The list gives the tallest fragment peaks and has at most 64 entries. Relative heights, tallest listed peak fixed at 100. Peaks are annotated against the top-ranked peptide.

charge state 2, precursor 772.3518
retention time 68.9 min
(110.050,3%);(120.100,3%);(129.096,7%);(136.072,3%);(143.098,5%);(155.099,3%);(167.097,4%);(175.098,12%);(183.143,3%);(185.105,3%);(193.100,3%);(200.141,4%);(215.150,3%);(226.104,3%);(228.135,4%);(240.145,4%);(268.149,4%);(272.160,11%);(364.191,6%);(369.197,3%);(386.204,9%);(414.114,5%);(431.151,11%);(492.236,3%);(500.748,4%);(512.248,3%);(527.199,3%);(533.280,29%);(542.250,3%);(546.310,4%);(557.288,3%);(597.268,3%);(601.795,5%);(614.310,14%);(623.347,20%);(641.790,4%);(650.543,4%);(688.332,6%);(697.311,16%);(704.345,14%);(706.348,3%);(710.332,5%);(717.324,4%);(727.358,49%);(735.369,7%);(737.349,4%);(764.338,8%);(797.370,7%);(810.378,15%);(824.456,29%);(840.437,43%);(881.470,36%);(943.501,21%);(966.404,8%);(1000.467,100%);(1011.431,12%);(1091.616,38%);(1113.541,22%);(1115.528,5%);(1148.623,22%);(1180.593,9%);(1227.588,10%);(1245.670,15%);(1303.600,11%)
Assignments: 533.280 y4, 727.358 y5, 840.437 y6, 1000.467 y7, 500.748 y7^2, 1113.541 y8, 557.288 y8^2, 1227.588 y9, 614.310 y9^2, 431.151 b4, 1011.431 b8, 710.332 y5-NH3, 492.236 y7-NH3^2, 527.199 b5-NH3, 228.135 int. NL
Plausible peptides: {"DSNNLC(cam)LH(cam)FNPR": "90%"}
Theoretical neutral mass: 1542.6998 Da | Explained intensity: 42% | Backbone bonds with an ion: 6 of 11 | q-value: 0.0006 | Organism: Homo sapiens | Order not fixed by the main ion series: D1-N3, F9-R12

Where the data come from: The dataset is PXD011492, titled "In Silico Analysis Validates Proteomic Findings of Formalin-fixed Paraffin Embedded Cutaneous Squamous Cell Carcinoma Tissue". The origin of the sample is Homo sapiens. Sample conditions: material: skin tissue, formalin-fixed paraffin-embedded, laser-capture microdissected; clinical group: cutaneous squamous cell carcinoma tumor. Cleavage enzyme: trypsin. Instrument of acquisition: LTQ Orbitrap.